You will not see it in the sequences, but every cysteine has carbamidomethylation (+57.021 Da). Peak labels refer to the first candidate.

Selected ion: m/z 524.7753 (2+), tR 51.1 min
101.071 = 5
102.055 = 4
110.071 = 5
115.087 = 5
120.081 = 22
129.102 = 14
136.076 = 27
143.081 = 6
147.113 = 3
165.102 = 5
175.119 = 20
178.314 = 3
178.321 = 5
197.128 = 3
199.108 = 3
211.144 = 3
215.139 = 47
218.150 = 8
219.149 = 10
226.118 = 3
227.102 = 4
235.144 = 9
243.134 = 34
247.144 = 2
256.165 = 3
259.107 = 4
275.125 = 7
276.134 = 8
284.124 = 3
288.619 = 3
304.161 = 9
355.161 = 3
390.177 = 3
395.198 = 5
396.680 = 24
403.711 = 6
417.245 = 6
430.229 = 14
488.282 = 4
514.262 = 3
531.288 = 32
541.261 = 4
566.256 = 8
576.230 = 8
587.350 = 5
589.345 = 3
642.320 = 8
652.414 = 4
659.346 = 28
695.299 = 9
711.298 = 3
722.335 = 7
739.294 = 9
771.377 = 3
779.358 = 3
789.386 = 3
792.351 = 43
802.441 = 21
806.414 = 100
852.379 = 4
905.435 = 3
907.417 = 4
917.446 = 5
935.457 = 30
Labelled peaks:
175.119	y1 +R
304.161	y2 +E
417.245	y3 +I
531.288	y4 +N
659.346	y5 +Q
806.414	y6 +F
403.711	y6++
935.457	y7 +E
243.134	b2 +LE
514.262	y4-NH3
642.320	y5-NH3
789.386	y6-NH3
395.198	y6-NH3++
917.446	y7-H2O
215.139	a2
276.134	int(FQ)
390.177	int(FQN)
101.071	Q immonium
102.055	E immonium
120.081	F immonium
Hits:
1. LEFQNIER: 99%
Modifications: none
Formula: C46H73N13O15
Theoretical neutral mass: 1047.5349 Da
Error: +1.1 ppm
Intensity explained: 54%
Bonds covered: 7 of 7
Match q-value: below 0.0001
Precursor neutral mass: 1047.536 Da
Probable second peptide in the scan: HHWDYLYEPDAK (3+, m/z 525.24): y1 147.113, y2 218.150, b2 275.125, y4 430.229, b4 576.230, y6 722.335, b5 739.294, b6 852.379

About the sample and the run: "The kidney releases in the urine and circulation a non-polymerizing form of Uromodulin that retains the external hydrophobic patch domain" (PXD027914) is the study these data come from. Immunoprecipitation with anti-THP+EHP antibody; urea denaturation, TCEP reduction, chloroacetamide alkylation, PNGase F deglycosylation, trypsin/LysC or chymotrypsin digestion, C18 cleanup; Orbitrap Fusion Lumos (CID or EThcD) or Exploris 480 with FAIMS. The sample: organism: Homo sapiens; method: Orbitrap Fusion Lumos, trypsin digest, EThcD. The enzyme used for digestion was trypsin. Fragmentation mode: HCD.